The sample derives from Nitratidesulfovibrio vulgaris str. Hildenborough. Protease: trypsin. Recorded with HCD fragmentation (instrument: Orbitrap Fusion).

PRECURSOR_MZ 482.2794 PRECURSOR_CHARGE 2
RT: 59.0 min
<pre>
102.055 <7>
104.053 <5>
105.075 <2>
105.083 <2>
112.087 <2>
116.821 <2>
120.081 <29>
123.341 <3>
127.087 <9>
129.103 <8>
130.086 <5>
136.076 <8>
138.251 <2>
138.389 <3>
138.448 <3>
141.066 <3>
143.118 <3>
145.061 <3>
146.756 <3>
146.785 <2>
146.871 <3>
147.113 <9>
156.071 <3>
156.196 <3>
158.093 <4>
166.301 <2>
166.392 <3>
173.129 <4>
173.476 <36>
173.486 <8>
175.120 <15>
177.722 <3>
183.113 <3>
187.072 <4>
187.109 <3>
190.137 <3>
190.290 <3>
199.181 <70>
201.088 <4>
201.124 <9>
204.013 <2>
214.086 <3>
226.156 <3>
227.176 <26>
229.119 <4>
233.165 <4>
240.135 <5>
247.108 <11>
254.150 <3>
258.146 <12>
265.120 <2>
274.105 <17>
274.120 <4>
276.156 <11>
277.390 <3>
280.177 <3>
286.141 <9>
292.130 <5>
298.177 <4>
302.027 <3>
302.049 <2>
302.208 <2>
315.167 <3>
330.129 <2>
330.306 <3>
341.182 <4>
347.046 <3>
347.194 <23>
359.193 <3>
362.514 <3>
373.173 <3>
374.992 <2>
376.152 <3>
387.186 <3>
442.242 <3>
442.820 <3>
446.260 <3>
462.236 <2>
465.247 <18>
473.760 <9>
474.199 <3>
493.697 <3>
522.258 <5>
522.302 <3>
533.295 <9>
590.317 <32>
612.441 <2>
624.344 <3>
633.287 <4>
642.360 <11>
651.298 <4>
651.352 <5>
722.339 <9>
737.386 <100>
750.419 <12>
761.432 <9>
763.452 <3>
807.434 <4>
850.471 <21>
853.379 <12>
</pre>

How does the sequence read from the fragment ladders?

For precursor m/z 482.2794 and charge 2+: neutral mass 962.544 Da.

y ladder, read from the C-terminal end, beginning with water plus a proton (19.018):
y1 147.113: +128.095 = K
y2 276.156: +129.043 = E
y3 347.194: +71.038 = A
y4 446.260: +99.066 = V
y5 533.295: +87.035 = S
y6 590.317: +57.022 = G
y7 737.386: +147.069 = F
y8 850.471: +113.085 = L/I
Difference between MH+ and the last y ion: 113.08 = L/I

Result: ILFGSVAEK, 962.544 Da (calculated). The mass differences alone cannot distinguish L from I.

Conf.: 99%
Peak annotations: 102.055 imm E | 120.081 imm F | 129.103 y1-H2O | 130.086 y1-NH3 | 145.061 internal GS | 147.113 y1 | 187.109 internal SV | 199.181 a2 | 201.088 internal AE | 227.176 b2 | 258.146 y2-H2O | 274.120 internal FGS-H2O | 276.156 y2 | 292.130 internal FGS | 315.167 internal GSVA | 347.194 y3 | 446.260 y4 | 533.295 y5 | 590.317 y6 | 737.386 y7 | 850.471 y8